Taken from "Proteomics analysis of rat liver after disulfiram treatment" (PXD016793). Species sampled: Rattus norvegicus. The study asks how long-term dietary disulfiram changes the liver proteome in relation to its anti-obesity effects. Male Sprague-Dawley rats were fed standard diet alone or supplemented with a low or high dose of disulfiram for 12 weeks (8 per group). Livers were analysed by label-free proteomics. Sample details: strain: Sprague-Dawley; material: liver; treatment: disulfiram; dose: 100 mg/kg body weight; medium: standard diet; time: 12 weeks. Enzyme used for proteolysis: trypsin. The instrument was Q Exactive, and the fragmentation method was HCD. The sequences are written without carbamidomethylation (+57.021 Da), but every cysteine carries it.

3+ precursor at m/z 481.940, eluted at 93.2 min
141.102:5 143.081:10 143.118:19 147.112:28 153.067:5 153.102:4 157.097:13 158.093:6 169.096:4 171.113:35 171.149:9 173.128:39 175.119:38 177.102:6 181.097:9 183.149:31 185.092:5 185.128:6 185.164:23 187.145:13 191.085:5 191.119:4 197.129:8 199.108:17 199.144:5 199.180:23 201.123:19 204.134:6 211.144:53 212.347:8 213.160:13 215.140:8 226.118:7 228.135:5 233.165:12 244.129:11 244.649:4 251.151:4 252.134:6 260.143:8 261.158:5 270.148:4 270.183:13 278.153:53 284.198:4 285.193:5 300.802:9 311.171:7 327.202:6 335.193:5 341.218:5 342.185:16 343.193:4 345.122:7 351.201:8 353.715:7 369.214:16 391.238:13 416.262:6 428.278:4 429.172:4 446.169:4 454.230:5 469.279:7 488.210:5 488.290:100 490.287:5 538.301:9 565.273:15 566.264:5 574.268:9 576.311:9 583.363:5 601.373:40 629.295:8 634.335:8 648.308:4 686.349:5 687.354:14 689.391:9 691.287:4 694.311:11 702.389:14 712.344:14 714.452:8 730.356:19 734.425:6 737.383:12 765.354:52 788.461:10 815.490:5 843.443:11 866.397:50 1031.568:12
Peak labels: y1 (147.11); y2 (278.15); y3 (391.24); y4 (488.29); y4++ (244.65); y5 (601.37); y6 (714.45); b2 (157.10); b3 (285.19); b5 (469.28); b7 (730.36); b8 (843.44); y2-H2O (260.14); b7-H2O (712.34); PLM internal (342.19); PSC internal (345.12); PSCT internal (446.17)
Proposed sequence: GVKPSCTIIPLMK (prob. 99%)
Modified residues: only the fixed ones
Formula: C64H114N16O17S2
Calculated mass: 1442.7989 Da
Explained intensity: 29%
Backbone bonds with an ion: 9 of 12
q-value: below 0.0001
Organism: Rattus norvegicus
Order not fixed by the main ion series: G1-V2, P4-S5, C6-T7